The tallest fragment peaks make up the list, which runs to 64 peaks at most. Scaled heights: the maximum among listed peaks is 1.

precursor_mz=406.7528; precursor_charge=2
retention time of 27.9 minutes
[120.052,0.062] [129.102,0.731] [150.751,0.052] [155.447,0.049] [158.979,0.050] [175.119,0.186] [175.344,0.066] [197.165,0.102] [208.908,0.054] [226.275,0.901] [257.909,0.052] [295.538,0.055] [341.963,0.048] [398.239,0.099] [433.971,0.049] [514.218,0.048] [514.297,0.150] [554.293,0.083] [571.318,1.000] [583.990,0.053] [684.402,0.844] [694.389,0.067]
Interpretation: KLGPLER - 98%
Modifications: none; Elemental formula: C36H65N11O10; Calculated mass: 811.4916 Da; Precursor error: -0.7 ppm; Matched intensity: 49%; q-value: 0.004; Precursor neutral mass: 811.491 Da; Residues the ladder does not order: P4-E6
Fragment assignments:
[120.052,0.062] [?] [129.102,0.731] [?] [150.751,0.052] [?] [155.447,0.049] [?] [158.979,0.050] [?] [175.119,0.186] [y1] [175.344,0.066] [?] [197.165,0.102] [?] [208.908,0.054] [?] [226.275,0.901] [?] [257.909,0.052] [?] [295.538,0.055] [?] [341.963,0.048] [?] [398.239,0.099] [prec-NH3²⁺] [433.971,0.049] [?] [514.218,0.048] [?] [514.297,0.150] [y4] [554.293,0.083] [y5-NH3] [571.318,1.000] [y5] [583.990,0.053] [?] [684.402,0.844] [y6] [694.389,0.067] [?]

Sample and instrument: Organisms in this study: Synechocystis sp. PCC 6803 and Chlamydomonas reinhardtii. Sample details: extract: co-immunoprecipitation eluate, in-gel trypsin digest. The sample was digested using trypsin. MS/MS fragmentation: HCD.